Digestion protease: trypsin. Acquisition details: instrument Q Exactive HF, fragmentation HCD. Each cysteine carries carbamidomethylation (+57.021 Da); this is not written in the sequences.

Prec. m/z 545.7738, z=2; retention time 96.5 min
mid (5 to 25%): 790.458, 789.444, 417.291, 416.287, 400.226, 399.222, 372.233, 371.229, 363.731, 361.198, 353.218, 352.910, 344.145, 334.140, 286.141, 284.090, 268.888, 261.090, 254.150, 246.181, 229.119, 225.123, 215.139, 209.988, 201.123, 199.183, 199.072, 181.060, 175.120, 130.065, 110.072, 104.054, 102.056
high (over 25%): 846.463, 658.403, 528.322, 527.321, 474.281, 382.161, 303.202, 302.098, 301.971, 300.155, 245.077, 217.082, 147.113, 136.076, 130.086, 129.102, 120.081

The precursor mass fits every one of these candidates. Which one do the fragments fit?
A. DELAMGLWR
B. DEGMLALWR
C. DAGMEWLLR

B = DEGMLALWR. Matching the b and y ions to the spectrum gives 5 for A, 8 for B and 1 for C.

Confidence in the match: very high, 99%
Explained peaks:
302.10,b3
217.08,a2
846.46,y7
658.40,y5
245.08,b2
474.28,y3
175.12,y1
104.05,immonium M
789.44,y6
102.06,immonium E
284.09,b3-H2O
361.20,y2